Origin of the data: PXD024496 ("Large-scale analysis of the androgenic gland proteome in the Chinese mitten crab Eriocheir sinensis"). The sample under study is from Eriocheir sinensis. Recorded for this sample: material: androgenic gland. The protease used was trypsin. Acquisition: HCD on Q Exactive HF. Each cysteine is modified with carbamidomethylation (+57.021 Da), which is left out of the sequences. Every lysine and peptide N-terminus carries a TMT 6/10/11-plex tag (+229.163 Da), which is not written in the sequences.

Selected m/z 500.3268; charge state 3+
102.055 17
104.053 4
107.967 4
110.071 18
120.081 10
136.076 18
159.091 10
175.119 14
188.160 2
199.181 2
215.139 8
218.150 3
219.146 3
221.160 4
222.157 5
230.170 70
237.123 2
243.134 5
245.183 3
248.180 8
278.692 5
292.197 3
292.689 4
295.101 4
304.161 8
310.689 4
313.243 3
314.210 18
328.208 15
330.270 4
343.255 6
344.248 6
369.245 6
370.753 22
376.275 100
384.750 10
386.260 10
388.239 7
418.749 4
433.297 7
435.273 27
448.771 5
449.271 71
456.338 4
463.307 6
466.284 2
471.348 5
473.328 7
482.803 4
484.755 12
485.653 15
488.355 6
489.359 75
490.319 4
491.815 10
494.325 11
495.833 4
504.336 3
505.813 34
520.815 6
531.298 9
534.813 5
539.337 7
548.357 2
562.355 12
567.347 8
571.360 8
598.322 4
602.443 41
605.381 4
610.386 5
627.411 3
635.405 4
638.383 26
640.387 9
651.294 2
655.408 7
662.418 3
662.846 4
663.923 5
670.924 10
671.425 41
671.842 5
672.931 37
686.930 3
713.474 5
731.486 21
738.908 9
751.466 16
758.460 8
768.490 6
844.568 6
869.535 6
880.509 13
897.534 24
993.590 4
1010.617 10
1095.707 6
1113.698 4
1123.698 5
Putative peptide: TRAPIELIK
Estimated confidence: 0.75
Runners-up: anything else (0.25)
Labelled peaks: 376.275 [y1], 489.359 [y2], 245.183 [y2++], 602.443 [y3], 731.486 [y4], 844.568 [y5], 655.408 [b4], 328.208 [b4++], 768.490 [b5], 384.750 [b5++], 897.534 [b6], 449.271 [b6++], 1010.617 [b7], 505.813 [b7++], 1123.698 [b8], 562.355 [b8++], 471.348 [y2-H2O], 713.474 [y4-H2O], 638.383 [b4-NH3], 751.466 [b5-NH3], 880.509 [b6-NH3], 993.590 [b7-NH3], 627.411 [a4], 869.535 [a6], 1095.707 [a8], 494.325 [precursor-H2O+++], 215.139 [int IE-CO], 243.134 [int IE], 102.055 [Imm-E], 230.170 [intact tag]